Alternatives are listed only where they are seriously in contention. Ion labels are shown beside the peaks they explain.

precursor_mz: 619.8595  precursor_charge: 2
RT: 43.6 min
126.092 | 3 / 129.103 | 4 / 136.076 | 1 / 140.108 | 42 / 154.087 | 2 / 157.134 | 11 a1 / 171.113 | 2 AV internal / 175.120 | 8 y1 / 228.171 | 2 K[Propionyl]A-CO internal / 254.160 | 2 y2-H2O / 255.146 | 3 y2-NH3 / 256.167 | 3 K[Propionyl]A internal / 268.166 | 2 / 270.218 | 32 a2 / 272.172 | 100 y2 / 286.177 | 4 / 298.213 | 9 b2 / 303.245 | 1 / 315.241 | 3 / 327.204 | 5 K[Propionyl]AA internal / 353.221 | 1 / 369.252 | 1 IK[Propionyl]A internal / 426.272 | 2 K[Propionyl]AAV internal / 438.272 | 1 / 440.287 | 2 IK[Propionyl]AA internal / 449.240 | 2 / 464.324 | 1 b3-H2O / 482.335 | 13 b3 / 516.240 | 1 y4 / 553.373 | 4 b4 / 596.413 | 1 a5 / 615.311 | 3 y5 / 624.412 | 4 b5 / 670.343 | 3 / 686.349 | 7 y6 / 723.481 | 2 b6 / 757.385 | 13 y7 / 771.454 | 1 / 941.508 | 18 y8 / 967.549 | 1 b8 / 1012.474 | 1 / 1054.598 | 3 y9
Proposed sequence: K[Propionyl]IK[Propionyl]AAVEDPR (moderate); [Propionyl]-KIK[Propionyl]AAVEDPR (very low)
Positional isomers that this scan does not fully resolve.
Protein match: Dihydrolipoyllysine-residue succinyltransferase component of 2-oxoglutarate dehydrogenase complex, mitochondrial (DLST, P36957); Position in protein: 438-447; Taxon: Homo sapiens

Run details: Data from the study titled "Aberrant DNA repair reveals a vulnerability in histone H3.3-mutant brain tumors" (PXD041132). Derived from Homo sapiens. Recorded for this sample: strain: U2OS; material: cells (histone gel bands from total extract). Protease for the digest: trypsin. Acquired on Q Exactive HF with HCD.